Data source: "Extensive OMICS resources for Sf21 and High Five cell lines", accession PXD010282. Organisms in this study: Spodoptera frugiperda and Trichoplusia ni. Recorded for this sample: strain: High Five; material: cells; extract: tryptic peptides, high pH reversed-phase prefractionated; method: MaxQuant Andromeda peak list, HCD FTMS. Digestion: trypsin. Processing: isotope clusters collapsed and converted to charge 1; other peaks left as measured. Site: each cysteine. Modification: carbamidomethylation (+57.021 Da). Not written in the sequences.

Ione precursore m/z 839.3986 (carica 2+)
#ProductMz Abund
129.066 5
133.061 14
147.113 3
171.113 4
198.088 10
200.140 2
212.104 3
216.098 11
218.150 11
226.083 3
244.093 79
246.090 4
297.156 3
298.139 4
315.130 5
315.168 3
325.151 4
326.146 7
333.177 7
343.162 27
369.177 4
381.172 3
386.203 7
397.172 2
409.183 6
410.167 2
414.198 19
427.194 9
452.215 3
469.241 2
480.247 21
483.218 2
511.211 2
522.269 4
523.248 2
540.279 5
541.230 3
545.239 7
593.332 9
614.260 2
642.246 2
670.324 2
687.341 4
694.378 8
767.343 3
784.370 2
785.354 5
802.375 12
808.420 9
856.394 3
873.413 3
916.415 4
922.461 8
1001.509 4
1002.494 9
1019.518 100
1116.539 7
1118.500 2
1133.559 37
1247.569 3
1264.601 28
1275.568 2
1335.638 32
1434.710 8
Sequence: N(+0.98)QVAMNPNNTIFDAK
Confidence in the match: moderate
Other contenders: NQ(+0.98)VAMNPNNTIFDAK (very low)
Neutral mass: 1676.783 Da
Ions assigned for the first candidate: {"y1": 147.113, "y2": 218.150, "y3": 333.177, "y4": 480.247, "y5": 593.332, "y6": 694.378, "y7": 808.420, "y8": 922.461, "y9": 1019.518, "y10": 1133.559, "y11": 1264.601, "y12": 1335.638, "y13": 1434.710, "b2": 244.093, "b3": 343.162, "b4": 414.198, "b5": 545.239, "y2-H2O": 200.140, "y9-H2O": 1001.509, "y9-NH3": 1002.494, "y10-NH3": 1116.539, "y11-NH3": 1247.569, "b2-H2O": 226.083, "b3-H2O": 325.151, "b4-NH3": 397.172, "a2": 216.098, "a3": 315.168, "a4": 386.203, "VA internal": 171.113, "NP internal": 212.104, "MN internal": 246.090, "NPN internal": 326.146, "PNNT internal": 427.194, "PNNTI internal": 540.279}